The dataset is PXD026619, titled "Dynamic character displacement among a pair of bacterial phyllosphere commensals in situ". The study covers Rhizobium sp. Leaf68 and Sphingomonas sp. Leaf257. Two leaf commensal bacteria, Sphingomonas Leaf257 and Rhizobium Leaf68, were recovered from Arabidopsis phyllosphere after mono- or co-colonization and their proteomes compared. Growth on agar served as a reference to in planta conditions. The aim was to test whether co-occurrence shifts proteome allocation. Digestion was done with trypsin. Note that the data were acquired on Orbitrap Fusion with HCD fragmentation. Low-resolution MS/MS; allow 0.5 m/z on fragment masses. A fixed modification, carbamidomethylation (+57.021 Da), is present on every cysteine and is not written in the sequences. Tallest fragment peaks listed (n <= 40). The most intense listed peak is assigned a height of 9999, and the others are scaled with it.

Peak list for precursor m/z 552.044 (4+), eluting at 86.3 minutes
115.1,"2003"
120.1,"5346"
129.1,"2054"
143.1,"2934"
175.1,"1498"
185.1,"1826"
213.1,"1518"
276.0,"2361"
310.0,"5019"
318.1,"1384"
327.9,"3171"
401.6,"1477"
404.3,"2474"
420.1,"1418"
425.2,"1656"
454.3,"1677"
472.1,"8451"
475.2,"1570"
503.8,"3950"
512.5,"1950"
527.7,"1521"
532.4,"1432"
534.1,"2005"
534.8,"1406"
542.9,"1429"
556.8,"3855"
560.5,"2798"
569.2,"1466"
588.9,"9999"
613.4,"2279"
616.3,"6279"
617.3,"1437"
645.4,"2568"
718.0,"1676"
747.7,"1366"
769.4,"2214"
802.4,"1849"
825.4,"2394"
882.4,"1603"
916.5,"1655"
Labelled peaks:
175.1	y1 +R
276.0	y2 +T
404.3	y3 +K
616.3	y5 +PD
802.4	y6 +W
475.2	y7++ +M(+15.99)
503.8	y8++ +G
560.5	y9++ +L
588.9	y10++ +G
645.4	y11++ +L
747.7	y13++ +GF
825.4	y15++ +GV
882.4	y16++ +L
143.1	b2 +AA
613.4	b7
769.4	b9 +VG
916.5	b10 +F
425.2	b5-H2O
115.1	a2
120.1	F immonium
617.3	y5 isotope
Potential peptides:
1. AAGDKLGVGFLGLGM(+15.99)WPDKTR [99%]
PTMs: oxidation on M15 | Explained intensity: 57% | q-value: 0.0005 | Order taken from the database: G3-K5, P17-D18